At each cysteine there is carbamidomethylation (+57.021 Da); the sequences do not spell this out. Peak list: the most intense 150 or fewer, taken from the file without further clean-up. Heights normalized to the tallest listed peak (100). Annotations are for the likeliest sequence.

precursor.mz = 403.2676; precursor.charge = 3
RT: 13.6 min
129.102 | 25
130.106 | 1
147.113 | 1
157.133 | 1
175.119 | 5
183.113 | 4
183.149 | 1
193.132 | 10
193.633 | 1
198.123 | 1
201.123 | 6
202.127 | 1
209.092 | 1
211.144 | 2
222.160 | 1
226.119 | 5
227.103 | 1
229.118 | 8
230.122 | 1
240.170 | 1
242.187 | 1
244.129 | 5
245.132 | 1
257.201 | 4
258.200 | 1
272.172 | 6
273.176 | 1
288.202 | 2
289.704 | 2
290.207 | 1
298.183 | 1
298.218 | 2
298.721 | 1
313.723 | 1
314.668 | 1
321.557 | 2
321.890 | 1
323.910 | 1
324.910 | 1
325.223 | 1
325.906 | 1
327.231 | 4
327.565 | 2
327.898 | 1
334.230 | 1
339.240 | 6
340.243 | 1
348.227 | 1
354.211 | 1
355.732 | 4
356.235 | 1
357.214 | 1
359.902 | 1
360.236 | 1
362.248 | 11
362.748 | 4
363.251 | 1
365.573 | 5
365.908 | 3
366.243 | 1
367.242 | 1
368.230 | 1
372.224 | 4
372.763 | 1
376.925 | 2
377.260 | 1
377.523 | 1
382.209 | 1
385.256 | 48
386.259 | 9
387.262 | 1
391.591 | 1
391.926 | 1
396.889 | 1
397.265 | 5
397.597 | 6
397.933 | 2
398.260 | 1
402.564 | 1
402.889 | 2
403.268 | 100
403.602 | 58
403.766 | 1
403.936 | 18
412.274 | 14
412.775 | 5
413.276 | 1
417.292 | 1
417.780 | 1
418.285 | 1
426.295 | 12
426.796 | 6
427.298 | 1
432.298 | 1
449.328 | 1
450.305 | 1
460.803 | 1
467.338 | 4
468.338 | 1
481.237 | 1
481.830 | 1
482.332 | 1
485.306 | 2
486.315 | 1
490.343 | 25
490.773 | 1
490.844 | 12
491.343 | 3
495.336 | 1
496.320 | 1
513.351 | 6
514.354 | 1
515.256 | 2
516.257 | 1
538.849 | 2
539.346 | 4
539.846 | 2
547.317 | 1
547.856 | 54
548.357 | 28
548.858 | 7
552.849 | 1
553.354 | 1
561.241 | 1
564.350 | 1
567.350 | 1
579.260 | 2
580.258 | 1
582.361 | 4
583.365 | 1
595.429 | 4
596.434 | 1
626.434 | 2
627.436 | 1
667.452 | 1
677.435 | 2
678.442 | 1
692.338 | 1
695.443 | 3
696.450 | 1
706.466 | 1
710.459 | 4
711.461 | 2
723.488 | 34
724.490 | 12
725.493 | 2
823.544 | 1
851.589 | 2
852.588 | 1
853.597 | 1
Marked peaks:
175.12 → y1 +R
288.20 → y2 +I
385.26 → y3 +P
193.13 → y3++
513.35 → y4 +K
626.43 → y5 +L
313.72 → y5++
723.49 → y6 +P
362.25 → y6++
851.59 → y7 +K
426.30 → y7++
490.34 → y8++ +K
327.23 → y8+++
547.86 → y9++ +D
365.57 → y9+++
229.12 → b2 +LD
357.21 → b3 +K
485.31 → b4 +K
582.36 → b5 +P
695.44 → b6 +L
348.23 → b6++
823.54 → b7 +K
412.27 → b7++
460.80 → b8++ +P
367.24 → y3-H2O
368.23 → y3-NH3
496.32 → y4-NH3
706.47 → y6-NH3
417.78 → y7-NH3++
481.83 → y8-NH3++
538.85 → y9-H2O++
539.35 → y9-NH3++
564.35 → b5-H2O
677.44 → b6-H2O
201.12 → a2
667.45 → a6
397.27 → precursor-H2O+++
397.60 → precursor-NH3+++
403.27 → precursor+++
183.15 → int PL-CO
211.14 → int PL
242.19 → int LK
244.13 → int DK
339.24 → int KPL
372.22 → int DKK
193.63 → y3++ 13C
202.13 → a2 13C
230.12 → b2 13C
245.13 → int DK 13C
327.57 → y8+++ 13C
327.90 → y8+++ 13C2
340.24 → int KPL 13C
362.75 → y6++ 13C
363.25 → y6++ 13C2
365.91 → y9+++ 13C
366.24 → y9+++ 13C2
386.26 → y3 13C
387.26 → y3 13C2
397.93 → precursor-NH3+++ 13C
403.60 → precursor+++ 13C
403.94 → precursor+++ 13C2
412.78 → b7++ 13C
413.28 → b7++ 13C2
418.29 → y7-NH3++ 13C
426.80 → y7++ 13C
427.30 → y7++ 13C2
482.33 → y8-NH3++ 13C
490.84 → y8++ 13C
491.34 → y8++ 13C2
514.35 → y4 13C
539.85 → y9-NH3++ 13C
548.36 → y9++ 13C
548.86 → y9++ 13C2
583.37 → b5 13C
627.44 → y5 13C
678.44 → b6-H2O 13C
696.45 → b6 13C
724.49 → y6 13C
725.49 → y6 13C2
852.59 → y7 13C
853.60 → y7 13C2
Top hit: LDKKPLKPIR (99%)
Modified residues: none | Theoretical neutral mass: 1206.7812 Da | Precursor error: -0.2 ppm | Bonds covered: 9 of 9

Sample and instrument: Sample conditions: run type: standard. Fragmentation = HCD. The peptides are synthetic standards.